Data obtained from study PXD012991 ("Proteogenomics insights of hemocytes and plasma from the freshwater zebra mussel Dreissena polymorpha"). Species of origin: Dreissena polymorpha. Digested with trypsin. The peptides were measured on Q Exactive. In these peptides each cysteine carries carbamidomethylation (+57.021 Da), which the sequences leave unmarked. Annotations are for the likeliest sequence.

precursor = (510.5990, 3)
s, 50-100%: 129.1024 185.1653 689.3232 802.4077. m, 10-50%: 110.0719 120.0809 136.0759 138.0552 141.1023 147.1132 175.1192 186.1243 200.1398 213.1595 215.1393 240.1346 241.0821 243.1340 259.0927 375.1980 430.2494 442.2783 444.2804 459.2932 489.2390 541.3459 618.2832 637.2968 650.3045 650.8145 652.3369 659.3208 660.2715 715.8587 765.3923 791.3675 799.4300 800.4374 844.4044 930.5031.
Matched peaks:
- 689.3232: y6
- 185.1653: a2
- 802.4077: y7
- 175.1192: y1
- 930.5031: y8
- 618.2832: y5
- 489.2390: y4
- 213.1595: b2
- 650.3045: y11-H2O++
- 715.8587: y12++
- 659.3208: y11++
- 215.1393: internal-LE-CO
- 243.1340: internal-LE
- 259.0927: internal-EE
- 241.0821: internal-EE-H2O
- 375.1980: y3
- 650.8145: y11-NH3++
- 765.3923: precursor++
Top candidate: VLEEEKLAENAER
How sure: 0.99
Alternatives: none in contention
Elemental formula: C64H108N18O25; Calculated mass: 1528.7733 Da; Intensity explained: 52%; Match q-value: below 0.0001; Protein match: Ornithine aminotransferase (DPMN_067559, A0A9D3YVH1); Position in protein: 334-346; Order taken from the database: A11-E12